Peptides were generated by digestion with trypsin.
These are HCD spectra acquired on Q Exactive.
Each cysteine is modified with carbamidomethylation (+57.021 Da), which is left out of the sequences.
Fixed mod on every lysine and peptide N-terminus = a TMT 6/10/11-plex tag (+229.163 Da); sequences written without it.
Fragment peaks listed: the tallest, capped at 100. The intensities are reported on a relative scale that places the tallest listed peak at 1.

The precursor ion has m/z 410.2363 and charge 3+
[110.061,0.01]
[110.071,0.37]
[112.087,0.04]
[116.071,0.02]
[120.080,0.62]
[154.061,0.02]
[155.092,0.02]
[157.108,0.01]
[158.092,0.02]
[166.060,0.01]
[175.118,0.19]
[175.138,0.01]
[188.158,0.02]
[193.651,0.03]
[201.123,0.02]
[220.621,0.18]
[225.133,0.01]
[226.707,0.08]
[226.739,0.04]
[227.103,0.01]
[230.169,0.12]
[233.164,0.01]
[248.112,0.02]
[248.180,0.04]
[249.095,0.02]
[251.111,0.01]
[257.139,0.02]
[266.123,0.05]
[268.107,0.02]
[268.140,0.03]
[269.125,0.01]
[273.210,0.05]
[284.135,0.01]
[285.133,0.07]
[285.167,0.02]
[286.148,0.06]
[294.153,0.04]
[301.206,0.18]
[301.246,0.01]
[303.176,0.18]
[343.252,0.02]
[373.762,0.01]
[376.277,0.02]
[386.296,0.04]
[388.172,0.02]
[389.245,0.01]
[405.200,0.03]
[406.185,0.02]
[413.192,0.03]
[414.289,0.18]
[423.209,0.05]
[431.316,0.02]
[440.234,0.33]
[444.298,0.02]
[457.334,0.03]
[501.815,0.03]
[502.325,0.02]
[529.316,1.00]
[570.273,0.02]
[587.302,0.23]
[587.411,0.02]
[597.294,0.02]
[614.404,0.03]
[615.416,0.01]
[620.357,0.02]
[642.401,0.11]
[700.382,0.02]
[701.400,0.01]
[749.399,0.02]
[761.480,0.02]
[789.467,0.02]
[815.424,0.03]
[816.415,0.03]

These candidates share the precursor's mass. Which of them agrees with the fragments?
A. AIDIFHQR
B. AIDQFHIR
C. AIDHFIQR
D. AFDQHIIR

Final answer: A, AIDIFHQR. Ion types: b and y; matched: 12 for A, 6 for B, 7 for C and 2 for D.

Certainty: 0.99
Peak annotations: 529.316 is b3, 120.080 is imm. F, 110.071 is imm. H, 440.234 is y3, 587.302 is y4, 175.118 is y1, 220.621 is y3^2, 301.206 is b1, 414.289 is b2, 303.176 is y2, 230.169 is intact tag, 642.401 is b4, 285.133 is int FH, 286.148 is y2-NH3, 273.210 is a1, 266.123 is int HQ, 423.209 is y3-NH3, 294.153 is y4^2, 386.296 is a2, 112.087 is imm. R-NH3, 614.404 is a4, 413.192 is int FHQ, 158.092 is y1-NH3, 570.273 is y4-NH3, 700.382 is y5, 789.467 is b5, 285.167 is y2-H2O, 257.139 is int FH-CO, 761.480 is a5, 615.416 is a4 isotope, 157.108 is y1-H2O